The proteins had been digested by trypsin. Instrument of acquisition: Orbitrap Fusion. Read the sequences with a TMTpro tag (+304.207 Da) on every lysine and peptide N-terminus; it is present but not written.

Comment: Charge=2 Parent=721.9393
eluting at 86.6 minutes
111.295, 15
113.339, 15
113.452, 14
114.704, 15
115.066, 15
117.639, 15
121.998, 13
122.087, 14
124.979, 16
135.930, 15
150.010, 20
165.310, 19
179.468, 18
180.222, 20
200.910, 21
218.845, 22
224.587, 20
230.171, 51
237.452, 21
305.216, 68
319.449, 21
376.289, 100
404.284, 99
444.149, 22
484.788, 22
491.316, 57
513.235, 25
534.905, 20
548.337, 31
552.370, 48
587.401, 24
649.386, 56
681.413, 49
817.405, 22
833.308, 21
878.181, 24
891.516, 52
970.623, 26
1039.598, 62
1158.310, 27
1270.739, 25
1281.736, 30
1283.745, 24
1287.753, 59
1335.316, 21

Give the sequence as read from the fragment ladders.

In neutral form, the 2+ precursor at m/z 721.9393 has a mass of 1441.864 Da.

Here is the y series, read from the C-terminus and starting from water plus a proton (19.018):
y2 552.370: +533.352 = perhaps K(+304.21) + T (order unknown)
y3 681.413: +129.043 = E
y(n) 1039.598: +358.185 = an unread stretch
Step from the last y ion to MH+: 403.27 = V with the terminal +304.21

From a start of one proton (1.007), the b ions read from the N-terminal end:
b1 404.284: +403.277 = V with the terminal +304.21
b2 491.316: +87.032 = S
b3 548.337: +57.021 = G
b4 649.386: +101.049 = T
b6 891.516: +242.130 = perhaps E + L/I (order unknown)
Step from the final b ion to the whole peptide (MH+ - H2O): 533.34 = perhaps K(+304.21) + T (order unknown)

Across the two ladders, b 649.386 to the complement of y 681.413: 113.08 = L/I

Partial sequence: VSGTLE(533.352 Da). Read L as L or I.

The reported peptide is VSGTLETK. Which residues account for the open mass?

Gap 533.352 -> TK[TMTpro] (533.350)
The peptide's calculated mass is 1441.864 Da.

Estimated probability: 0.99
Fragment assignments:
* 305.22 = cleaved tag
* 376.29 = a1
* 404.28 = b1
* 491.32 = b2
* 548.34 = b3
* 552.37 = y2
* 649.39 = b4
* 681.41 = y3
* 891.52 = b6
* 1039.60 = y7